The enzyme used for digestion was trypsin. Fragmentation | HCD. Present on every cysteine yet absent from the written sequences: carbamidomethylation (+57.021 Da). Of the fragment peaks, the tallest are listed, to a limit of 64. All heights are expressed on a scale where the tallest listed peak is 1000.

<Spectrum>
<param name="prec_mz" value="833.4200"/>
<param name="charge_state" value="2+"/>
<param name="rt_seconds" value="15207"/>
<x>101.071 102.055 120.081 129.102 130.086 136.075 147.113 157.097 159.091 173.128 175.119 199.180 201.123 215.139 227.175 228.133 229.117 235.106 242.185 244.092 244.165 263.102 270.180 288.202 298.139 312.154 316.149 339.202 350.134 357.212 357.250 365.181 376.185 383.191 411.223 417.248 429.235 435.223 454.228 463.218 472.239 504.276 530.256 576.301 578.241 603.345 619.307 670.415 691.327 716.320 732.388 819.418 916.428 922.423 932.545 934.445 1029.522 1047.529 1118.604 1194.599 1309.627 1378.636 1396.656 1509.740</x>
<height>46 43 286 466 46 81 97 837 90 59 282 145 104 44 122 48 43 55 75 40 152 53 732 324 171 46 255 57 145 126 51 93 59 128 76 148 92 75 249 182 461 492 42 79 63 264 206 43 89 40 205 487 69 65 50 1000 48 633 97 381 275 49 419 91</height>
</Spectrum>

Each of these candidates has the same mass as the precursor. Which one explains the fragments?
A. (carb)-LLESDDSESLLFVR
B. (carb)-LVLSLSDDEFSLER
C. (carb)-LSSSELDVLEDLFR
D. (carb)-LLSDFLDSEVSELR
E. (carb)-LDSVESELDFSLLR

It's D: (carb)-LLSDFLDSEVSELR. Ion types: b and y; matched: 6 for A, 5 for B, 3 for C, 19 for D and 6 for E.

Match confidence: very high, 99%
Fragment annotation:
102.055,immonium E
120.081,immonium F
129.102,a_1
157.097,b_1
173.128,int. LS-CO
175.119,y_1
201.123,int. LS
229.117,int. LD
235.106,int. DF-CO
242.185,a_2
263.102,int. DF
270.180,b_2
288.202,y_2
298.139,int. LSD-H2O
316.149,int. LSD
339.202,b_3-H2O
350.134,int. SDF
357.212,b_3
376.185,int. DFL
417.248,y_3
429.235,int. VSEL
454.228,b_4-H2O
463.218,int. LSDF
472.239,b_4
504.276,y_4
603.345,y_5
619.307,b_5
732.388,b_6
819.418,y_7
934.445,b_8
1029.522,y_9-H2O
1047.529,y_9
1194.599,y_10
1309.627,y_11
1378.636,b_12
1396.656,y_12
1509.740,y_13